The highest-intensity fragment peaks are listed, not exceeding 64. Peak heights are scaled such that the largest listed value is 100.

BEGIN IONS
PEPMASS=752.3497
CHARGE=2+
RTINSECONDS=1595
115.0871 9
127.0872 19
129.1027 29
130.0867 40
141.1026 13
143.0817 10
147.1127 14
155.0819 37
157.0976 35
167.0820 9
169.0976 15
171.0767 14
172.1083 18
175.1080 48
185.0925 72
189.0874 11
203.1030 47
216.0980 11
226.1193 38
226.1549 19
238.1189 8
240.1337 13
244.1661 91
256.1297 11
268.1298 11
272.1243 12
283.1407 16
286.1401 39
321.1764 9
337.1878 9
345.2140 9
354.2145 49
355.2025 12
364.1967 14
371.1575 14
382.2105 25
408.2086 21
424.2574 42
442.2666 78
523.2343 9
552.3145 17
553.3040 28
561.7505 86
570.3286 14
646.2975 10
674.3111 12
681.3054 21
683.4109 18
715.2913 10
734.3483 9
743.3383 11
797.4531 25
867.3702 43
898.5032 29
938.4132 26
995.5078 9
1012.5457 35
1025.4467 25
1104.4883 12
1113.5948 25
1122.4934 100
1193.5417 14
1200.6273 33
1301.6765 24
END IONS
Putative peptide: GVGPAPSAN[Deamidated]ASADSSSK, probable
PTMs: deamidation on N9
Monoisotopic mass: 1502.6849 Da
Mass error: -0.0 ppm
Intensity explained: 41%
Bonds covered: 11 of 16
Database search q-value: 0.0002
Organism: Drosophila melanogaster
Neutral mass: 1502.685 Da
Order not shown by the fragments: G1-V2, G3-P4, N9-A10, S11-A12
What each peak is:
- 1122.4934: y(12)
- 561.7505: y(12)++
- 354.2145: a(5)
- 867.3702: y(9)
- 130.0867: y(1)-NH3
- 226.1193: internal-GPA
- 157.0976: b(2)
- 129.1027: a(2)
- 938.4132: y(10)
- 1025.4467: y(11)
- 382.2105: b(5)
- 681.3054: y(7)
- 408.2086: y(4)
- 1193.5417: y(13)
- 364.1967: b(5)-H2O
- 147.1127: y(1)
- 371.1575: internal-PSAN[Deamidated]
- 1104.4883: y(12)-H2O
- 674.3111: y(15)++
- 256.1297: internal-APS
- 743.3383: precursor-H2O++
- 523.2343: y(5)
- 734.3483: b(9)-H2O
- 321.1764: y(3)
- 238.1189: internal-APS-H2O

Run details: The sample was taken from Drosophila melanogaster. enzyme=trypsin. Fragment spectra were generated by HCD and measured on Q Exactive.